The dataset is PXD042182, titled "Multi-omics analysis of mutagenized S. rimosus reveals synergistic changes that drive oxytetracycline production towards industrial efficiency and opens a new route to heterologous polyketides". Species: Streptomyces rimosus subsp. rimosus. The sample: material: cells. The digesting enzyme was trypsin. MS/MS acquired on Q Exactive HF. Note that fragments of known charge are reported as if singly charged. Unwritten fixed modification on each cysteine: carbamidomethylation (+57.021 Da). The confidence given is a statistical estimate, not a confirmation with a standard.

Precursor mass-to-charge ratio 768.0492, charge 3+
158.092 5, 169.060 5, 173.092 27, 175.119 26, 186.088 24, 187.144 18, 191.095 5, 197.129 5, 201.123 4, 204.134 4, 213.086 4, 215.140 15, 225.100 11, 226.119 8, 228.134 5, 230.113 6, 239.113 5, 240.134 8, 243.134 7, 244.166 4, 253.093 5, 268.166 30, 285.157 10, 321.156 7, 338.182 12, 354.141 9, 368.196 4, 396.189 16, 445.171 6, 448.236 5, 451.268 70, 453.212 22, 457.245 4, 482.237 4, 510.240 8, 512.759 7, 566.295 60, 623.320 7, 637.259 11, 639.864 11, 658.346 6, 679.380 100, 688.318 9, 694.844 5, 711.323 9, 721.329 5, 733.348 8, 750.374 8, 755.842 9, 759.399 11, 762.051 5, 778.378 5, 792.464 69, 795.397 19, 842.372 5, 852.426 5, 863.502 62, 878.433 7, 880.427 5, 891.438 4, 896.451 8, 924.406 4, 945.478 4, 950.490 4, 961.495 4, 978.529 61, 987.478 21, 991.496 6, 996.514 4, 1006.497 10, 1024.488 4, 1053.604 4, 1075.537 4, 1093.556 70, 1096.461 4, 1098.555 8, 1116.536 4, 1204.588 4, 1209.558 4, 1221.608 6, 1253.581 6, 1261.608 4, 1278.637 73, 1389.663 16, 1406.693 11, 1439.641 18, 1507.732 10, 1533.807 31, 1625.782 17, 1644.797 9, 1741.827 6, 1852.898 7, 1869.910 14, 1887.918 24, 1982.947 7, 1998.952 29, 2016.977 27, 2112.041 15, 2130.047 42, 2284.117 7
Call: ATLEKDHTQGQDDALLDIYR - confident, 99%
Monoisotopic mass: 2301.1237 Da
Precursor mass error: +0.9 ppm
Backbone bonds with an ion: 18 of 19
Protein: DNA-directed RNA polymerase subunit beta (rpoB, A0ABY3Z409)
Residues: 248-267
Residues whose order the peaks leave open: A1-T2
Interpreted peaks: 158.092 is y1-NH3, 173.092 is b2, 175.119 is y1, 186.088 is int(QG), 187.144 is int(TL-CO), 197.129 is int(TL-H2O), 215.140 is int(TL), 225.100 is int(DH-CO), 230.113 is int(TQ), 239.113 is int(HT), 243.134 is int(LE), 253.093 is int(DH), 268.166 is b3-H2O, 321.156 is y2-NH3, 338.182 is y2, 354.141 is int(DHT), 451.268 is y3, 482.237 is int(KDHT), 512.759 is b9++, 566.295 is y4, 658.346 is b6, 679.380 is y5, 694.844 is y12-H2O++, 711.323 is b13-H2O++, 755.842 is b14++, 762.051 is prec-H2O+++, 778.378 is b7-NH3, 792.464 is y6, 795.397 is b7, 863.502 is y7, 878.433 is b8-H2O, 880.427 is y15++, 896.451 is b8, 961.495 is y8-NH3, 978.529 is y8, 1006.497 is b9-H2O, 1075.537 is y9-H2O, 1093.556 is y9, 1204.588 is y10-NH3, 1221.608 is y10, 1261.608 is y11-NH3, 1278.637 is y11, 1389.663 is y12-NH3, 1406.693 is y12, 1439.641 is b13, 1507.732 is y13, 1644.797 is y14, 1741.827 is y15-H2O, 1869.910 is y16-H2O, 1887.918 is y16, 1998.952 is y17-H2O, 2016.977 is y17, 2112.041 is y18-H2O, 2130.047 is y18